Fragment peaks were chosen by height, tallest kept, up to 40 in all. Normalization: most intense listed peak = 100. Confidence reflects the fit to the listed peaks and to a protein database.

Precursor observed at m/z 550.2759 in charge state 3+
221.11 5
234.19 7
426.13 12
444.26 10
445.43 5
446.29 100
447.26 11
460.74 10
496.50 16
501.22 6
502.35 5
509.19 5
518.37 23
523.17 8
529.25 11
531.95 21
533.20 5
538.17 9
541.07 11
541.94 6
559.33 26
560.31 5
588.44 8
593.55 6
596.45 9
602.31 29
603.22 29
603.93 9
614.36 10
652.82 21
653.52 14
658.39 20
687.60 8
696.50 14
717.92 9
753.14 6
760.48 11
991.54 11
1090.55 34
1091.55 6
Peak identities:
ion	m/z
y2 +SK	234.19
y4 +PD	446.29
y5 +I	559.33
y6 +V	658.39
y8^2 +DM[+15.9949]	460.74
y9^2 +D	518.37
y12^2 +VGL	652.82
y13^2 +S	696.50
y14^2 +L	753.14
b5	444.26
b6 +G	501.22
b7 +L	614.36
b10 +DDM[+15.9949]	991.54
b10^2	496.50
b11 +V	1090.55
b12^2 +I	602.31
y9-H2O^2	509.19
b7-H2O	596.45
b12-H2O^2	593.55
y4 iso1	447.26
y5 iso1	560.31
b11 iso1	1091.55
Best hit: SGLSVGLDDM[+15.9949]VIPDSK, probability 0.99
Modifications: oxidation on M10
Formula: C69H117N17O27S
Monoisotopic mass: 1647.8026 Da
Intensity explained: 68%
Bonds covered: 11 of 15
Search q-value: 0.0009
Order not shown by the fragments: S1-G2, D9-M10, P13-D14, S15-K16

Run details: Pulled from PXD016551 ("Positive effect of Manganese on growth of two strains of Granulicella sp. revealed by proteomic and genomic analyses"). Species sampled: Granulicella sp. The sample: strain: WH15; genome: CP042596; material: cells (cytosolic protein extract); time: day 4 of growth; medium: PSYL5 medium. Digest: trypsin. Recorded with CID fragmentation (instrument: LTQ Orbitrap Velos). Fragments were measured at unit resolution, so match them within 0.5 m/z.